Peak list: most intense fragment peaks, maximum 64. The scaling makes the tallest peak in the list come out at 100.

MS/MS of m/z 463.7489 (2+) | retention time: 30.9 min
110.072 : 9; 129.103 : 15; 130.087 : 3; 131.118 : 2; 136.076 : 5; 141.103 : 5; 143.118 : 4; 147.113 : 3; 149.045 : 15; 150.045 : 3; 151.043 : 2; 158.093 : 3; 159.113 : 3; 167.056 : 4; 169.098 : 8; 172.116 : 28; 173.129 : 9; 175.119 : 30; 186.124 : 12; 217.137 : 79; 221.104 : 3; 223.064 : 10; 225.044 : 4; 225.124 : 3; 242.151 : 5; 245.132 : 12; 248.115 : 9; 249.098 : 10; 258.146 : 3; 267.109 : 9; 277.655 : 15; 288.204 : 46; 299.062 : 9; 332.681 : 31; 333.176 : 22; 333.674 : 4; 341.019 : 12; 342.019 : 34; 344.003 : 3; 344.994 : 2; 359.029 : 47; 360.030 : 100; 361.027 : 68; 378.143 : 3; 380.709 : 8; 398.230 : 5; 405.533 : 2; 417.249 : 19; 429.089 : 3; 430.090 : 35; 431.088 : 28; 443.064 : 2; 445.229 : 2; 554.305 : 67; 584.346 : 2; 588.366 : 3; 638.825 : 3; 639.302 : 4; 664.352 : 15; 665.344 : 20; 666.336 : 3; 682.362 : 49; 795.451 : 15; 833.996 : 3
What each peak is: 175.12 (y1), 288.20 (y2), 417.25 (y3), 554.31 (y4), 277.66 (y4++), 682.36 (y5), 795.45 (y6), 398.23 (y6++), 245.13 (b2), 639.30 (b5), 158.09 (y1-NH3), 664.35 (y5-H2O), 665.34 (y5-NH3), 332.68 (y5-H2O++), 333.18 (y5-NH3++), 217.14 (a2), 242.15 (LQ internal), 249.10 (HE-H2O internal), 267.11 (HE internal), 110.07 (immonium H)
Top candidate: MLQHELR
Confidence: 0.99
Modifications: none
Molecular formula: C39H67N13O11S
Share of listed intensity explained: 47%
Protein match: Proteasome activator complex subunit 4 (PSME4, Q14997)
Protein positions: 945-951
Protein's organism: Homo sapiens

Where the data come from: Sample organism: Homo sapiens. Fragmentation | HCD.